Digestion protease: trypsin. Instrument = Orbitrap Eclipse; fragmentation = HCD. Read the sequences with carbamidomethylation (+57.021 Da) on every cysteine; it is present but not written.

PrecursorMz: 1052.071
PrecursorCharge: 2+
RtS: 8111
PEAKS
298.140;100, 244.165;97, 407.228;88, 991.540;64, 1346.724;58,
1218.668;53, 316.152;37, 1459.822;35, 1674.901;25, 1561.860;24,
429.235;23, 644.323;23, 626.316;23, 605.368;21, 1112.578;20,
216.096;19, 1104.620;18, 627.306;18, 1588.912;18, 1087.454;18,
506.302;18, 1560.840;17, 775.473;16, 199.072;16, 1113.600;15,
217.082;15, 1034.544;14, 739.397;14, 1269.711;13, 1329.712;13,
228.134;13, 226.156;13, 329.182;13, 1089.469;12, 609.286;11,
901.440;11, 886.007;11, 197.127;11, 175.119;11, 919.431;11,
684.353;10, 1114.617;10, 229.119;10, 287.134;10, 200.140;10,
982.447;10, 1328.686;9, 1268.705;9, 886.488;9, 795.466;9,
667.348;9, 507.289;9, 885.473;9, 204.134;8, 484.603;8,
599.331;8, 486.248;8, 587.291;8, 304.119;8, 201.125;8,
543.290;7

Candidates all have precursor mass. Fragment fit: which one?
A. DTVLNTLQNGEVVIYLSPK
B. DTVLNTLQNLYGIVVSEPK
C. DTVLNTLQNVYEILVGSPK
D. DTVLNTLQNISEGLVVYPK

Choice D (DTVLNTLQNISEGLVVYPK).

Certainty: 0.99
Peak assignments: 199.072 = b2-H2O; 200.140 = internal-LN-CO; 201.125 = internal-TV; 216.096 = internal-NT; 217.082 = b2; 226.156 = y2-H2O; 228.134 = internal-LN; 244.165 = y2; 298.140 = b3-H2O; 316.152 = b3; 329.182 = internal-LNT; 407.228 = y3; 429.235 = b4; 506.302 = y4; 605.368 = y5; 626.316 = b6-H2O; 627.306 = b6-NH3; 644.323 = b6; 739.397 = b7-H2O; 775.473 = y7; 885.473 = b8; 886.488 = y8-H2O; 991.540 = y9; 1104.620 = y10; 1112.578 = b10; 1218.668 = y11; 1328.686 = b12; 1329.712 = y12-NH3; 1346.724 = y12; 1459.822 = y13; 1560.840 = y14; 1674.901 = y15